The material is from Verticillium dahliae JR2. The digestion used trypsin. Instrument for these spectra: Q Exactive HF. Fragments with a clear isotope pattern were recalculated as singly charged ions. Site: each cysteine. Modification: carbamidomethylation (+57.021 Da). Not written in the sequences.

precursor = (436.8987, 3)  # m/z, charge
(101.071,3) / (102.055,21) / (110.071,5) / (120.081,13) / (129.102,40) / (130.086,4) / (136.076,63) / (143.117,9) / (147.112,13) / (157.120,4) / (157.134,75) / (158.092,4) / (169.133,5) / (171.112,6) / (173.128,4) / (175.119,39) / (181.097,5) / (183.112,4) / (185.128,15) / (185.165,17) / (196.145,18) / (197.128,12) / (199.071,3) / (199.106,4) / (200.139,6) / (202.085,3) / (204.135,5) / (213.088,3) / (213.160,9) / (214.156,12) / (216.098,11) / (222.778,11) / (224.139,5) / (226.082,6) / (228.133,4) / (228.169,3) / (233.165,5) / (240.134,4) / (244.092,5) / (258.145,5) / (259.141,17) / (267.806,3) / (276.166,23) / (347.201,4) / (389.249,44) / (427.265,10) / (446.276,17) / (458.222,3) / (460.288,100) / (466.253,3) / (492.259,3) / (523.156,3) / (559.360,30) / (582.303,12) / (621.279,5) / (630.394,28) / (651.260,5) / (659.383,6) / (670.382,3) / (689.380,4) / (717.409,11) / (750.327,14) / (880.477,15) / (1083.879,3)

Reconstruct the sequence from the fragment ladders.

For precursor m/z 436.8987 and charge 3+: neutral mass 1307.674 Da.

y ions read from the C-terminal end; the starting point is water plus a proton (19.018):
y1 175.119: +156.101 = R
y2 276.166: +101.047 = T
y3 389.249: +113.083 = L/I
y4 460.288: +71.039 = A
y5 559.360: +99.072 = V
Between the last y ion and the whole peptide (MH+): 749.32 = residues left unassigned

b series | from N-terminus | start H+ (1.007):
b2 228.169: +227.162 = a mass that would fit K + V
b4 458.222: +230.053 = possibly D + D
b5 621.279: +163.057 = Y
b6 750.327: +129.048 = E

The steps fix {227.162}{230.053}YEVALTR, where a mass stands for residues that they leave open. I and L are not distinguished.

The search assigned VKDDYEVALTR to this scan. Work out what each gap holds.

- VK: calculated 227.163, observed 227.162
- DD: calculated 230.054, observed 230.053
Calculated mass 1307.672 Da; observed 1307.674 Da.

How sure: high
Matched peaks:
102.055: imm. E
136.076: imm. Y
143.117: int VA-CO
157.134: int AL-CO
158.092: y1-NH3
171.112: int VA
175.119: y1
185.128: int AL
228.169: b2
259.141: y2-NH3
276.166: y2
389.249: y3
458.222: b4
460.288: y4
559.360: y5
621.279: b5
670.382: y6-H2O
750.327: b6